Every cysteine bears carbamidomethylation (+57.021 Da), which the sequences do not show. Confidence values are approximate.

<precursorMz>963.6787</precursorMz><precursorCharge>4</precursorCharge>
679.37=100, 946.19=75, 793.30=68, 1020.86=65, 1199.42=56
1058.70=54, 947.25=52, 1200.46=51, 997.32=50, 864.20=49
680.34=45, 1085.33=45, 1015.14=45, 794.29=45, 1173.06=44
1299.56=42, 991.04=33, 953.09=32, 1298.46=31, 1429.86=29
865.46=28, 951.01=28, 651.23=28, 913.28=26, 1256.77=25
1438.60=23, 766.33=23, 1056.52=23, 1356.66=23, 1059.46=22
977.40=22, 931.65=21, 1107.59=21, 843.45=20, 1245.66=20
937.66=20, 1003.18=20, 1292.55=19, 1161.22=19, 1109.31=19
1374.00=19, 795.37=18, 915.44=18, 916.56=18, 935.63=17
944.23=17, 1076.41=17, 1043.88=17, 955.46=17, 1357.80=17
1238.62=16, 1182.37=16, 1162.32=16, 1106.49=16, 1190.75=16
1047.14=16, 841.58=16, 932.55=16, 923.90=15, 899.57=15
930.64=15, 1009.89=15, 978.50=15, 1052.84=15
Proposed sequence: QASVPKEDIEEPTQDKEDQDNDSFEIANPEDYR
ID confidence: strong, 90%
Lower-ranked matches: nothing close
Backbone bonds with an ion: 7 of 32; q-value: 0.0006; Precursor neutral mass: 3850.686 Da
Identified fragments:
- y5, 679.37
- y5 13C, 680.34
- y6, 793.30
- y6 13C, 794.29
- y7, 864.20
- y8, 977.40
- y8 13C, 978.50
- b18++ or b27+++, 1020.86
- b28+++, 1058.70
- y9, 1106.49
- b21++, 1199.42
- b22++, 1256.77
- y12-NH3 or b25++, 1438.60

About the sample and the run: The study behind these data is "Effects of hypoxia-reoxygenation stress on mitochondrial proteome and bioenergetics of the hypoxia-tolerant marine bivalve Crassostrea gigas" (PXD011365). Sample from Magallana gigas. Sample details: material: gill mitochondria; extract: phosphoprotein-enriched mitochondrial proteins. Peptides were produced with trypsin as the protease. Fragment masses are of low resolution, good to about 0.5 m/z.